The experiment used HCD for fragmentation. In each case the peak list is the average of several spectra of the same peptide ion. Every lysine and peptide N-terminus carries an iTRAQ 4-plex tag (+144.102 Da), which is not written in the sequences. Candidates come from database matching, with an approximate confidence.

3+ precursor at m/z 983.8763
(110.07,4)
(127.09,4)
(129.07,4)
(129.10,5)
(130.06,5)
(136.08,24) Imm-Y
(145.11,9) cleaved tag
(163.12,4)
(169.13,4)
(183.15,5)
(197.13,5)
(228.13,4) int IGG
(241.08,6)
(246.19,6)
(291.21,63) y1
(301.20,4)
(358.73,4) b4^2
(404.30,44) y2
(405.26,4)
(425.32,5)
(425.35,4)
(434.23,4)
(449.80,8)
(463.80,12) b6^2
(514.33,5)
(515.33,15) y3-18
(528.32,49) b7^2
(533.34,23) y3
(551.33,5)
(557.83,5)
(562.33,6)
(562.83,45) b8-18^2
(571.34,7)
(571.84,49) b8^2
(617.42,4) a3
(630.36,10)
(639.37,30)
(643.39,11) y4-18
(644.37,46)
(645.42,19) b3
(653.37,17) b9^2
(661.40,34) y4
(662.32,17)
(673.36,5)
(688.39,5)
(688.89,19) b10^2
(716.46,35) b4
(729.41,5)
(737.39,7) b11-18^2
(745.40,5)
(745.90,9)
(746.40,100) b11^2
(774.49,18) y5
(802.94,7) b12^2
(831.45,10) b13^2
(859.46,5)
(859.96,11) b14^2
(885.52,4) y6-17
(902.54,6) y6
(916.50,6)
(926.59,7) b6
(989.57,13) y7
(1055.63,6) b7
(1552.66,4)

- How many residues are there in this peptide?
  23 amino acid residues.

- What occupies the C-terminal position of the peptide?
  Lysine (K)

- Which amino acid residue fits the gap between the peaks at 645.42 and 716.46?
  The two peaks differ by 71.04; this matches alanine (A), residue mass 71.04.

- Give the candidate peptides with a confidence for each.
  1. VEKAPLESYADIGGLESQIQEIK (confident, 99%)

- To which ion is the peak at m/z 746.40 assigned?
  m/z 746.40, ion b11^2, the first 11 residues (VEKAPLESYAD), charge 2+.

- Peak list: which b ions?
  b3, b4, b6, b7, b8, b9, b10, b11, b12, b13 and b14.

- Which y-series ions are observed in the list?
  y1, y2, y3, y4, y5, y6 and y7.